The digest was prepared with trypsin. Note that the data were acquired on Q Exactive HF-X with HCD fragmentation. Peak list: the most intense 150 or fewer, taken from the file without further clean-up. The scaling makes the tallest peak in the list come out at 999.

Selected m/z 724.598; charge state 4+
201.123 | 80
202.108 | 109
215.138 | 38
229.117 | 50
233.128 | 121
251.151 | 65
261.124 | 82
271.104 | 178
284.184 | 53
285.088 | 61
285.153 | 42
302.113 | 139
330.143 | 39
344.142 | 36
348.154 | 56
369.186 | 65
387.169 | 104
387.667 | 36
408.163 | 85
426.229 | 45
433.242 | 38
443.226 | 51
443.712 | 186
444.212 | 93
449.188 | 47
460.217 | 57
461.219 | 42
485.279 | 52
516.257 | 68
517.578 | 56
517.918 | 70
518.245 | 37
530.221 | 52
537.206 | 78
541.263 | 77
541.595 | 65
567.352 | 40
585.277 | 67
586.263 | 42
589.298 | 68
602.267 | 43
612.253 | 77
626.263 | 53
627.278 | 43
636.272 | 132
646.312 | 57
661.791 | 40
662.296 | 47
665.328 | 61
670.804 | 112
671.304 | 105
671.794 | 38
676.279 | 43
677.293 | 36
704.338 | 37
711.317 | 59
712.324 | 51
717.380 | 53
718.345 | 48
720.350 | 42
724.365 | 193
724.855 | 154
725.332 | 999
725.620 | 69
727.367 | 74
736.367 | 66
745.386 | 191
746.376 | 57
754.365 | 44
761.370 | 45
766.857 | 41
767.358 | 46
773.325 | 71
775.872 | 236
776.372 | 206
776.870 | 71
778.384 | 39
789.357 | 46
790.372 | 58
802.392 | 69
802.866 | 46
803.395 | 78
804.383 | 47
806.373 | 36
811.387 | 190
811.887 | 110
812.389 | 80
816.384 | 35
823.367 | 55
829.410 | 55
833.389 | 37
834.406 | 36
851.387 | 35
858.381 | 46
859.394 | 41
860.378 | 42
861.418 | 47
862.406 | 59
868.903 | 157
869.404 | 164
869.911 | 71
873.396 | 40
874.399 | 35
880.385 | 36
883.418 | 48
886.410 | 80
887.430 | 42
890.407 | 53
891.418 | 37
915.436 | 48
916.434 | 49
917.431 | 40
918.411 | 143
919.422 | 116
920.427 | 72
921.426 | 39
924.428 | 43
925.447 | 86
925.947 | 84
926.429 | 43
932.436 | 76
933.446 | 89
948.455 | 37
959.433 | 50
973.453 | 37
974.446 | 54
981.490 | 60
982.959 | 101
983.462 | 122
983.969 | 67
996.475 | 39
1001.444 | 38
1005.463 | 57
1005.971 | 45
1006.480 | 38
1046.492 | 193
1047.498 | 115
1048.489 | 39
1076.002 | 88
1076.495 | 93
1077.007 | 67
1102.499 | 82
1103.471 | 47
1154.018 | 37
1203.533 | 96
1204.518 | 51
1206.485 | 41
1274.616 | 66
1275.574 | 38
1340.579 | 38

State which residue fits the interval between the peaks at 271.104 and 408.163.
The residue matching the gap of 137.059 is histidine (H), residue mass 137.059.

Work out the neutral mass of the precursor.
With 1.00728 as the proton mass, (m/z − 1.00728) × 4 = 2894.363 Da.

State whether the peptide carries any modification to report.
None to report.

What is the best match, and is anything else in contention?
{"YPSIQGVWDIDAPLHTTDIHVEHHD": "99%"}

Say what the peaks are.
775.872 (y13²⁺) | 776.372 (y13²⁺+i) | 1046.492 (b9) | 745.386 (b7) | 811.387 (y14²⁺) | 443.712 (y7²⁺) | 271.104 (y2) | 869.404 (y15²⁺+i) | 868.903 (y15²⁺) | 302.113 (int. WD) | 636.272 (y5) | 983.462 (y17²⁺+i) | 233.128 (a2) | 1047.498 (b9+i) | 670.804 (y11²⁺) | 811.887 (y14²⁺+i) | 671.304 (y11²⁺+i) | 387.169 (y6²⁺) | 982.959 (y17²⁺) | 1203.533 (y10) | 444.212 (y7²⁺+i) | 1076.495 (y18²⁺+i) | 1076.002 (y18²⁺) | 925.447 (y16²⁺) | 408.163 (y3) | 925.947 (y16²⁺+i) | 1102.499 (y9) | 261.124 (b2) | 201.123 (int. SI) | 812.389 (y14²⁺+2i) | 886.410 (y7) | 537.206 (y4) | 541.263 (y14³⁺) | 727.367 (b7-H2O) | 869.911 (y15²⁺+2i) | 773.325 (y6) | 776.870 (y13²⁺+2i) | 802.392 (y14-H2O²⁺) | 589.298 (b5) | 983.969 (y17²⁺+2i) | 1274.616 (b11) | 541.595 (y14³⁺+i) | 251.151 (int. LH) | 665.328 (int. PLHTTD) | 646.312 (b6) | 517.578 (y13³⁺) | 348.154 (b3) | 530.221 (int. WDID) | 443.226 (b4-H2O) | 229.117 (int. DI) | 916.434 (y16-H2O²⁺) | 718.345 (y12-H2O²⁺) | 662.296 (y11-H2O²⁺+i) | 767.358 (y13-H2O²⁺+i) | 602.267 (y10²⁺) | 285.153 (int. QGV) | 720.350 (precursor-NH3⁴⁺) | 766.857 (y13-H2O²⁺) | 661.791 (y11-H2O²⁺) | 330.143 (b3-H2O) | 996.475 (b18-H2O²⁺) | 1001.444 (y8) | 1340.579 (y11) | 387.667 (y6²⁺+i)

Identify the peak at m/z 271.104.
The peak at m/z 271.104 is y2: the last 2 residues (HD), charge 1+.

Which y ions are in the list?
y2, y3, y4, y5, y6, y7, y8, y9, y10, y11, y13, y14, y15, y16, y17 and y18.

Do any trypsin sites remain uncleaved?
No missed sites.

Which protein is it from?
Large ribosomal subunit protein mL43 (Esi_0008_0244, D7G779), residues 106 to 130.